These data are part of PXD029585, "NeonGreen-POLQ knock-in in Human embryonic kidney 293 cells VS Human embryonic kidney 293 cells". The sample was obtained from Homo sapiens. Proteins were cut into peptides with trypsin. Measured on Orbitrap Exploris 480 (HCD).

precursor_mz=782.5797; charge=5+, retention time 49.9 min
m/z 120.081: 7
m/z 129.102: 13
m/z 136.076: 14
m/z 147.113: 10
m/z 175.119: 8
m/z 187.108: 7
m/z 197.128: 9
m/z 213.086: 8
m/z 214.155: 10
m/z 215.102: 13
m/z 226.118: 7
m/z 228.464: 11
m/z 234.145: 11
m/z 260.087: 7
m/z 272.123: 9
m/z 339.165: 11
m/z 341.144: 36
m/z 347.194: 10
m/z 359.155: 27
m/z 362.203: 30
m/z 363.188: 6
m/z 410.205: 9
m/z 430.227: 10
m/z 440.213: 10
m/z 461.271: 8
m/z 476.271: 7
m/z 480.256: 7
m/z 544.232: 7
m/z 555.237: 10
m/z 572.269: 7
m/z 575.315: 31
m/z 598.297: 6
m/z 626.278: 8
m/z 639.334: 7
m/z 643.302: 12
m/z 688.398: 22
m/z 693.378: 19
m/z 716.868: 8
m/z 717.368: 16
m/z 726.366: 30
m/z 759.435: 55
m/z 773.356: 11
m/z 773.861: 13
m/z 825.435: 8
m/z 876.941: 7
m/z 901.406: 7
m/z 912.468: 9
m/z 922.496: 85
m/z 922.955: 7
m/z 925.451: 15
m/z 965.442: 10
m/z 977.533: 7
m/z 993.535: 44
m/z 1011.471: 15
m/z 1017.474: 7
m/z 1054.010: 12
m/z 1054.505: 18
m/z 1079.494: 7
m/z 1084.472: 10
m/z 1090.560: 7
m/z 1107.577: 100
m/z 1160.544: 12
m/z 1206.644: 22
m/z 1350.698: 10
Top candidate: QLNAIESTKIESHETANLQDDRNSQSSSVSYLESK
Assignment confidence: 90%
Next best: none in contention
Mods: none; Elemental formula: C161H262N48O65; Monoisotopic mass: 3907.8672 Da; Error: -1.3 ppm; Species: Homo sapiens; Stretches of unproven order: Q1-A16, N17-L18, D20-S27
Matched peaks: 147.113 [y1] | 234.145 [y2] | 363.188 [y3] | 476.271 [y4] | 639.334 [y5] | 726.366 [y6] | 825.435 [y7] | 912.468 [y8] | 901.406 [y16^2+] | 965.442 [y17^2+] | 876.941 [b16^2+] | 129.102 [y1-H2O] | 339.165 [b3-NH3] | 410.205 [b4-NH3] | 717.368 [b13-H2O^2+] | 925.451 [b17-NH3^2+] | 214.155 [a2] | 136.076 [imm. Y]
Probably co-isolated: VDGSVNAYAINVSQK (2+, m/z 782.90): 215.102 [b2] | 272.123 [b3] | 359.155 [b4] | 362.203 [y3] | 461.271 [y4] | 572.269 [b6] | 575.315 [y5] | 643.302 [b7] | 688.398 [y6] | 759.435 [y7] | 922.496 [y8] | 993.535 [y9] | 1107.577 [y10] | 1206.644 [y11] | 1350.698 [y13]